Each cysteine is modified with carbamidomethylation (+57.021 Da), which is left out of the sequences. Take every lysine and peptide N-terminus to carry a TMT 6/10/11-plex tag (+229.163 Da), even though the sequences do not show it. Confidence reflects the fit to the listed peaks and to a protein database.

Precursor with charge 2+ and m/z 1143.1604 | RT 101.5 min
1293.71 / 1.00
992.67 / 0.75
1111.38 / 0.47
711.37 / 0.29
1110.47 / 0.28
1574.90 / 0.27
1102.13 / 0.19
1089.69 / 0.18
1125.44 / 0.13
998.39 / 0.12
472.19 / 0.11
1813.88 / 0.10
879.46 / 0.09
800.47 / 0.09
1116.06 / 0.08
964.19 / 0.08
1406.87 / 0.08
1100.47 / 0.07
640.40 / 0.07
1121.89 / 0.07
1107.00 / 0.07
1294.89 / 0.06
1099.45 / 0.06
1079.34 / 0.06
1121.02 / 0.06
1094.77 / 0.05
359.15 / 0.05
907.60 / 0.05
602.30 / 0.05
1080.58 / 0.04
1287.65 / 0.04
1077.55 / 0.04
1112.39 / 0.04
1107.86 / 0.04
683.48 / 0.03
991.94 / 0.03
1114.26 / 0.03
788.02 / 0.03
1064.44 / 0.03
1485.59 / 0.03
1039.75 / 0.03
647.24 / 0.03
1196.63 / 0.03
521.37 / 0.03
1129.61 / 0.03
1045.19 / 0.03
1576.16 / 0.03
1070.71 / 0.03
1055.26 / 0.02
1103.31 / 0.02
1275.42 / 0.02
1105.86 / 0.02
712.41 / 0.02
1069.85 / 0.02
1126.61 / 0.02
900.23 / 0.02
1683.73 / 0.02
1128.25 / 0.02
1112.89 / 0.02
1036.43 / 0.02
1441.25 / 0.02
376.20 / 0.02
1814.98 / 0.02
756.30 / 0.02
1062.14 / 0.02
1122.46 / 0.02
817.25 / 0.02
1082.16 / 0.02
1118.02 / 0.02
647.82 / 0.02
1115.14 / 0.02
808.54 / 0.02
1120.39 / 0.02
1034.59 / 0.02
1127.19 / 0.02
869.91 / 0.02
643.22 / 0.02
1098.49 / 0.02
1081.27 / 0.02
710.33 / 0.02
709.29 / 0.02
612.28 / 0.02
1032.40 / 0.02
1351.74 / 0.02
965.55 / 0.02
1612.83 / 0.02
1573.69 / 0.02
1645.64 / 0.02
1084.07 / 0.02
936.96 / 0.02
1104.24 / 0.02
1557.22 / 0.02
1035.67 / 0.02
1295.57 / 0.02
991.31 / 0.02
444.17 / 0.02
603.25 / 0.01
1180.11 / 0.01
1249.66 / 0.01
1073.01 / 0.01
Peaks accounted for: y3 at 602.30 | y5 at 800.47 | y7 at 998.39 | y8 at 1099.45 | y9 at 1196.63 | y10 at 1293.71 | y11 at 1406.87 | y13 at 1574.90 | y13(2+) at 788.02 | y16 at 1813.88 | y16(2+) at 907.60 | y17(2+) at 964.19 | b2 at 472.19 | b4 at 640.40 | b5 at 711.37 | b7 at 879.46 | b8 at 992.67 | b9 at 1089.69 | b11 at 1287.65 | a5 at 683.48 | y3+i at 603.25 | b5+i at 712.41 | y10+i at 1294.89 | y16+i at 1814.98
Putative IDs:
1. EIPAAPALPPTPTPTPEK, 99%
Formula: C100[13C]8H175N21[15N]2O30
Calculated mass: 2284.3084 Da
Error: -1.0 ppm
Cleavages seen: 11 of 17
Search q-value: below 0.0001
Source protein: Protein PRRC2A (Prrc2a, Q7TSC1)
Residues: 525-542
Taxon: Mus musculus
Measured neutral mass: 2284.306 Da
Stretches of unproven order: P3-A4, P6-A7, P12-T13, P14-T15, P16-K18

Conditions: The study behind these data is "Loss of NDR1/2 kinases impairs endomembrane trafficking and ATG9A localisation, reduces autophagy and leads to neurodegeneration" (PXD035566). Species sampled: Mus musculus. Sample details: strain: C57BL/6J background; material: hippocampus; time: postnatal day 20; extract: total proteome (phospho-enrichment flow-through), high-pH reversed-phase fraction; tmt mix: 5 control and 5 Ndr1/2 double knockout hippocampi; fraction: high-pH fraction 4. Digestion of the proteins employed trypsin. Spectra were acquired by CID fragmentation; the instrument was Orbitrap Eclipse. Expect fragment mass errors of up to 0.5 m/z.